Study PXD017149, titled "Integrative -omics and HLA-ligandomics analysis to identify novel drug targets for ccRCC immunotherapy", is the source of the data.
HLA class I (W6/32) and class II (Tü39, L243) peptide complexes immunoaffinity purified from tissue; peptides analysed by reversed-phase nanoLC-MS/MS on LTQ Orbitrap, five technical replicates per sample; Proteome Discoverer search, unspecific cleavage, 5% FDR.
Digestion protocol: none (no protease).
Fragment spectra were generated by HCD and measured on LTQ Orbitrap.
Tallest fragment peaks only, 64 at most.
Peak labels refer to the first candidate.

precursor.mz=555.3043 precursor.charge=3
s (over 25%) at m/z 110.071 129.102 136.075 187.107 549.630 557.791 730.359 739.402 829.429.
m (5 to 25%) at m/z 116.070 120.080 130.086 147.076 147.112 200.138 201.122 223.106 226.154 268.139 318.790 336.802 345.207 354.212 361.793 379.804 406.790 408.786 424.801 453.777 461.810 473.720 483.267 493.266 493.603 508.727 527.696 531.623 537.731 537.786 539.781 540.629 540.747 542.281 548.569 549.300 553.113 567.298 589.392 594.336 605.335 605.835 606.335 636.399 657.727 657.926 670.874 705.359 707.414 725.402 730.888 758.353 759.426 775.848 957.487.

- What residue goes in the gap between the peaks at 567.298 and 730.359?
  Gap of 163.061 observed, consistent with residue mass 163.063 for tyrosine (Y).

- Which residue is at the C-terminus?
  It is alanine (A).

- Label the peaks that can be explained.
  110.071 imm H, 136.075 imm Y, 187.107 y2, 268.139 b2, 345.207 b6-H2O++, 354.212 b6++, 549.630 parent-NH3+++, 567.298 y5, 594.336 b5, 670.874 b11++, 707.414 b6, 730.359 y6, 730.888 b12-NH3++, 739.402 b12++, 829.429 y7, 957.487 y8

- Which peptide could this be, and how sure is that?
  {"[Gln->pyro-Glu]-QRTPKIQVYSRHPA": "very strong"}

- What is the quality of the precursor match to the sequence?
  The expected m/z is 555.3058, making the error -2.6 ppm.

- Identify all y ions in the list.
  y2, y5, y6, y7 and y8.